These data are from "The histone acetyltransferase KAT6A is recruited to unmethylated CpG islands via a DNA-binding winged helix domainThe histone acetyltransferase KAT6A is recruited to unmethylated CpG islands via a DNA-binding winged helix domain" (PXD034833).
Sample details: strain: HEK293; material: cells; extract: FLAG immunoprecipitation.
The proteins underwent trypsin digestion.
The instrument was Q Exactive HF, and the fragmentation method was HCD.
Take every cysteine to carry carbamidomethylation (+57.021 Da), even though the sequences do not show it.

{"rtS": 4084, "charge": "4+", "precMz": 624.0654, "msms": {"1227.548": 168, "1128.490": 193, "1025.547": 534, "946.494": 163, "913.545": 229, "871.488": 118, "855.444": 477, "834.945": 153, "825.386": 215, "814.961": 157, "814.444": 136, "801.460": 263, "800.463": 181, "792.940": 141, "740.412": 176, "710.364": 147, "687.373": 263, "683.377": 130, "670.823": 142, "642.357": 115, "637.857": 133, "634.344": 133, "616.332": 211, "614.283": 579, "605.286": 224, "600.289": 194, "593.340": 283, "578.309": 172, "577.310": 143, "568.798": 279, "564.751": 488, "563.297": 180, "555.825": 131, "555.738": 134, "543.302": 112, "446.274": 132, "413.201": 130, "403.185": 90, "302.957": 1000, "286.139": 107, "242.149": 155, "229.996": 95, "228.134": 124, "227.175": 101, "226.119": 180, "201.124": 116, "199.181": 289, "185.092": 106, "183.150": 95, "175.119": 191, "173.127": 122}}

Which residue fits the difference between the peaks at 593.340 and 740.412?
Difference 147.072, in line with phenylalanine (F) (residue mass 147.068).

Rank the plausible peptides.
RKYDFDSSEVLQGLDFFGNKK, probability 0.99

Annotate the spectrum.
242.149 is internal LQ, 286.139 is internal GLD, 403.185 is internal SSEV, 413.201 is b6++, 446.274 is y4, 555.738 is b9-H2O++, 563.297 is b4, 564.751 is b9++, 568.798 is y10-NH3++, 577.310 is y10++, 593.340 is y5, 605.286 is b10-H2O++, 614.283 is b10++, 670.823 is b11++, 683.377 is y12++, 710.364 is b5, 740.412 is y6, 825.386 is b6, 834.945 is y15++, 855.444 is y7, 1025.547 is y9, 1128.490 is b9, 1227.548 is b10

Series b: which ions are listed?
b4, b5, b6, b9, b10 and b11.

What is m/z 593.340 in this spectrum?
The peak at m/z 593.340 is the ion y5, which here means the last 5 residues (FGNKK), charge 1+.